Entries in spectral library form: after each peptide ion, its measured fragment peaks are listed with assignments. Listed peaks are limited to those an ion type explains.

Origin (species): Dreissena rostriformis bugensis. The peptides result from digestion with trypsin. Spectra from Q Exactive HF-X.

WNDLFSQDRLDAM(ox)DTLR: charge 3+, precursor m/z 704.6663
BEGIN PEAKS
120.081  664 imm. F
159.091  999 imm. W
175.119  546 y1
284.102  382 b2-NH3
288.204  96 y2
389.251  390 y3
399.130  252 b3-NH3
416.158  185 b3
521.790  93 y9-CH4SO++
553.777  121 y9++
658.355  149 y6-CH4SO
686.847  303 y12-CH4SO++
687.349  356 y12-CH4SO++ M+1
718.844  312 y12++
722.359  131 y6
773.376  88 y7-CH4SO
792.372  341 y13++
816.918  344 y14-CH4SO++
848.921  192 y14++
849.421  222 y14++ M+1
874.434  456 y15-CH4SO++
906.438  300 y15++
931.453  449 y16-CH4SO++
963.462  342 y16++
END PEAKS
Posterior probability: 99%

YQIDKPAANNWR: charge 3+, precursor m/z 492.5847
BEGIN PEAKS
101.071  75 imm. Q
136.076  999 imm. Y
159.092  45 imm. W
175.120  236 y1
275.104  55 b2-NH3
292.130  87 b2
414.710  85 y7++
478.757  68 y8++
589.285  70 y4
648.335  57 b5
660.318  96 y5
731.357  108 y6
828.411  654 y7
END PEAKS
Posterior probability: 99%

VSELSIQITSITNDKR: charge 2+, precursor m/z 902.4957
BEGIN PEAKS
101.071  90 imm. Q
159.112  105 a2
169.097  130 b2-H2O
173.128  143 LS-CO internal
175.119  266 y1
187.108  195 b2
199.071  66 SE-H2O internal
201.123  229 LS internal
215.139  67 IT internal
217.081  121 SE internal
242.150  141 IQ internal
243.134  74 EL internal
298.140  468 b3-H2O
303.214  652 y2
312.155  129 SEL-H2O internal
316.150  345 b3
329.180  79 SIQ internal
330.166  197 SEL internal
401.238  79 a4
411.222  62 b4-H2O
417.196  72 SELS internal
429.234  128 b4
442.267  61 LSIQ internal
498.254  304 b5-H2O
516.266  124 b5
532.278  84 y4
579.804  68 y10-NH3++
611.339  81 b6-H2O
633.331  297 y5
688.374  88 y12++
739.398  100 b7-H2O
744.918  56 y13++
746.412  134 y6
757.411  61 b7
833.441  384 y7
853.454  89 b8-NH3
917.470  77 y8-NH3
934.493  999 y8
1047.578  661 y9
1157.620  107 y10-H2O
1158.610  193 y10-NH3
1175.639  976 y10
1288.718  286 y11
1358.742  65 y12-NH3
1375.742  424 y12
1488.827  78 y13
END PEAKS
Posterior probability: 99%

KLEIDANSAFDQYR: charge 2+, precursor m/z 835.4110
BEGIN PEAKS
101.071  76 imm. Q
101.108  154 a1
120.081  81 imm. F
136.076  371 imm. Y
175.119  498 y1
214.191  93 a2
215.139  301 LE-CO internal
216.098  71 DQ-CO internal
224.176  177 b2-H2O
225.159  102 b2-NH3
242.186  274 b2
243.134  203 LE internal
244.093  226 DQ internal
321.157  72 y2-NH3
338.181  99 y2
353.218  240 b3-H2O
371.227  367 b3
456.318  245 a4
466.238  731 y3
484.310  216 b4
581.262  125 y4
599.340  215 b5
670.377  96 b6
728.337  245 y5
799.368  296 y6
826.405  144 p-H2O++
826.908  234 p-NH3++
886.406  407 y7
1000.450  448 y8
1071.482  845 y9
1168.514  102 y10-H2O
1169.501  140 y10-NH3
1186.511  999 y10
1204.576  89 b11
1299.584  542 y11
1410.650  126 y12-H2O
1428.626  677 y12
1541.727  382 y13
END PEAKS
Posterior probability: 99%